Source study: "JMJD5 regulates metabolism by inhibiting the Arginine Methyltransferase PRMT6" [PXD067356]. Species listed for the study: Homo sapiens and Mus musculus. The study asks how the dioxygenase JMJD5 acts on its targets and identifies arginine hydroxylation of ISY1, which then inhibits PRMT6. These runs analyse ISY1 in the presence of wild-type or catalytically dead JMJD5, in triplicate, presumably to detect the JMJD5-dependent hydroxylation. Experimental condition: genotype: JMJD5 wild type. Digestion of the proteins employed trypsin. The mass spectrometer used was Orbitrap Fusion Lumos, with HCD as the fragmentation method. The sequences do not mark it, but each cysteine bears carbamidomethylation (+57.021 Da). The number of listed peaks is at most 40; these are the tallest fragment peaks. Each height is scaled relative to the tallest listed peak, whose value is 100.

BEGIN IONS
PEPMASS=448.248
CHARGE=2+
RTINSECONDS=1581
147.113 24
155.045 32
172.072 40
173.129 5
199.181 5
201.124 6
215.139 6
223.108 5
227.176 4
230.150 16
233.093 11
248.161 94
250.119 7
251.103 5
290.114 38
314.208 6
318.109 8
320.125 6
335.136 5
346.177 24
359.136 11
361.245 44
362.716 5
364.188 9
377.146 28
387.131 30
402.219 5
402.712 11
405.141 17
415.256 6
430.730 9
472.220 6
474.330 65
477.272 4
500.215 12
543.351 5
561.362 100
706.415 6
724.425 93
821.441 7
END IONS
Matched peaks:
147.113	y1 +K
248.161	y2 +T
361.245	y3 +I
474.330	y4 +L
561.362	y5 +S
724.425	y6 +Y
362.716	y6(2+)
172.072	b2 +GN
335.136	b3 +Y
230.150	y2-18
543.351	y5-18
706.415	y6-18
821.441	y7-17
155.045	b2-17
318.109	b3-17
405.141	b4-17
173.129	internal SL-28
199.181	internal LI-28
201.124	internal SL
215.139	internal IT
223.108	internal YS-28
227.176	internal LI
233.093	internal YS-18
251.103	internal YS
314.208	internal SLI
346.177	internal YSL-18
364.188	internal YSL
415.256	internal SLIT
477.272	internal YSLI
Potential peptides:
* GNYSLITK [almost certain]
Mods: none
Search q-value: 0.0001
Neutral mass: 894.481 Da